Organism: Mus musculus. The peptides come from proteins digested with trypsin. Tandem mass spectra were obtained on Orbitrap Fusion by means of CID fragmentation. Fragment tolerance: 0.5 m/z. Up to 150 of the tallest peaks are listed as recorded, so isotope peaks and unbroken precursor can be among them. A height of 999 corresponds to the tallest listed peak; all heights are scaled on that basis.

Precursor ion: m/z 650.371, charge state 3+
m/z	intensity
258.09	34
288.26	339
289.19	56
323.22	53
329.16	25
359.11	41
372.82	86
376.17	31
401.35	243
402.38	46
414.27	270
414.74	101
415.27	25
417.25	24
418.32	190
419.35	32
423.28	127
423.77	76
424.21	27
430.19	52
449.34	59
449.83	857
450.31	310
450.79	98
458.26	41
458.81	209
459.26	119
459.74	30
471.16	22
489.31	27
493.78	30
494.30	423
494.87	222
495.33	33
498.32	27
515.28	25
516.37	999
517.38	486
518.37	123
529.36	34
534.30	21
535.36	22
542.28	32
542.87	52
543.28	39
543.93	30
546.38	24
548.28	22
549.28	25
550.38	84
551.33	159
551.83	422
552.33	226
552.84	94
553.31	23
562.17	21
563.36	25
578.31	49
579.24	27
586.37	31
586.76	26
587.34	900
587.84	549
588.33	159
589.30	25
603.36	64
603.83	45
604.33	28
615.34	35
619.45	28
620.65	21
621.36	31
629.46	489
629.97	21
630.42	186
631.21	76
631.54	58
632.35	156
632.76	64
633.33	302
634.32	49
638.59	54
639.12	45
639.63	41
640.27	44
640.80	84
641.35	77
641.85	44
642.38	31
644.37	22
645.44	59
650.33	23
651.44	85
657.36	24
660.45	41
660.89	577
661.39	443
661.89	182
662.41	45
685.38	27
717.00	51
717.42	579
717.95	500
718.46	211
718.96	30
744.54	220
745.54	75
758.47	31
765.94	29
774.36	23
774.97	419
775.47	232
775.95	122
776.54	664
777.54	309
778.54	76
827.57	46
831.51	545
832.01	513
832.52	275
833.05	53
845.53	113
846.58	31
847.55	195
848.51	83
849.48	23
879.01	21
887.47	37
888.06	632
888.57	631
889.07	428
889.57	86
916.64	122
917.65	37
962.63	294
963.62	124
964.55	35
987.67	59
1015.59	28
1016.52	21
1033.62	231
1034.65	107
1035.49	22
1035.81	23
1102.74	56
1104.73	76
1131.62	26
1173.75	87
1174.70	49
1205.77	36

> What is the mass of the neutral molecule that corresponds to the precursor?
Multiplying (m/z − 1.00728) by 3 gives a neutral mass of 1948.091 Da.

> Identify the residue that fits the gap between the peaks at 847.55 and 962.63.
The spacing comes out at 115.08. That corresponds to aspartate (D), residue mass 115.03.

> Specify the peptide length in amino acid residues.
15 amino acid residues.

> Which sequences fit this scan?
[iTRAQ8plex]-IVQVTAADAFLDLIR, firm, 99%

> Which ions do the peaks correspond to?
288.26 -> y2 +IR, 401.35 -> y3 +L, 516.37 -> y4 +D, 629.46 -> y5 +L, 776.54 -> y6 +F, 847.55 -> y7 +A, 962.63 -> y8 +D, 1033.62 -> y9 +A, 1104.73 -> y10 +A, 1205.77 -> y11 +T, 418.32 -> b1 +[iTRAQ8plex]-I, 645.44 -> b3 +VQ, 744.54 -> b4 +V, 372.82 -> b4²⁺, 845.53 -> b5 +T, 916.64 -> b6 +A, 987.67 -> b7 +A, 494.30 -> b7²⁺, 1102.74 -> b8 +D, 551.83 -> b8²⁺, 1173.75 -> b9 +A, 587.34 -> b9²⁺, 660.89 -> b10²⁺ +F, 774.97 -> b12²⁺ +LD, 831.51 -> b13²⁺ +L, 888.06 -> b14²⁺ +I, 498.32 -> y4-H2O, 827.57 -> b5-H2O, 402.38 -> y3 13C, 419.35 -> b1 13C, 745.54 -> b4 13C, 777.54 -> y6 13C, 846.58 -> b5 13C, 848.51 -> y7 13C, 917.65 -> b6 13C, 963.62 -> y8 13C, 1034.65 -> y9 13C, 1174.70 -> b9 13C

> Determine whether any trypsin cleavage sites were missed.
None present.

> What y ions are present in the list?
y2, y3, y4, y5, y6, y7, y8, y9, y10 and y11.

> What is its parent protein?
Excitatory amino acid transporter 1 (Slc1a3, P56564), residues 161 to 175.

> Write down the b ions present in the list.
b1, b3, b4, b5, b6, b7, b8, b9, b10, b12, b13 and b14.